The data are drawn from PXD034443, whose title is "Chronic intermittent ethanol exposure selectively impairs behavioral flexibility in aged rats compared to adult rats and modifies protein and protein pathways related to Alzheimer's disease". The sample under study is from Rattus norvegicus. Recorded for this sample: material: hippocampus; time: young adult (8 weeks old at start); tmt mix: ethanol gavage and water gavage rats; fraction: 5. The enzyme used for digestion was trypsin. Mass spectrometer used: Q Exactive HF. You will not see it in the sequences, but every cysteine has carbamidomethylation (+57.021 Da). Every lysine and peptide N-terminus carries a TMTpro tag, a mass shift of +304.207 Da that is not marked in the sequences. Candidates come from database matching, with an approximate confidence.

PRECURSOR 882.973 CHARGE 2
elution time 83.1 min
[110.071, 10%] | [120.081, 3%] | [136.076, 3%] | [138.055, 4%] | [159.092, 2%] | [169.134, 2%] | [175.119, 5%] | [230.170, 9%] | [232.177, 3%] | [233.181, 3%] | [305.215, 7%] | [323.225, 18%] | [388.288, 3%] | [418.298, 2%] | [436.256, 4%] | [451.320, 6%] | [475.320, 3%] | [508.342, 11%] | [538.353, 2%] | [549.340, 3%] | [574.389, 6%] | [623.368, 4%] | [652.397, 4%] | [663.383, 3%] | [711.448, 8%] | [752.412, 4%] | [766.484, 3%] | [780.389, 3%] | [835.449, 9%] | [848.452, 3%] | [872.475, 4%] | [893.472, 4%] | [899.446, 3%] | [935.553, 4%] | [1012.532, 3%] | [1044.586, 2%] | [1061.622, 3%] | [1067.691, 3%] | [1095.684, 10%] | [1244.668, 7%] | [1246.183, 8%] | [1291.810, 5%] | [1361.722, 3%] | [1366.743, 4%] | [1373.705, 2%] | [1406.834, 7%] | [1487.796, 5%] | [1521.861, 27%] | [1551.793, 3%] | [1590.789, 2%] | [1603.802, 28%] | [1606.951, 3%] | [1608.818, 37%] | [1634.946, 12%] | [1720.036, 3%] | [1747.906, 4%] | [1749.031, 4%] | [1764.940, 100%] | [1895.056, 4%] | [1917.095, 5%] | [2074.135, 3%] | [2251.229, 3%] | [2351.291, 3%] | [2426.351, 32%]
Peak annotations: y(1) (175.119); y(7) (872.475); y(10) (1244.668); y(11) (1373.705); b(4) (780.389); b(5) (893.472); precursor (1764.940); Imm-W (159.092); whole tag (305.215)
Sequence: SECVIANNLWVR
Confidence: 90%
Alternatives: -
PTMs: only the fixed ones | Calculated monoisotopic mass: 1763.9313 Da | Intensity explained: 27% | Precursor neutral mass: 1763.931 Da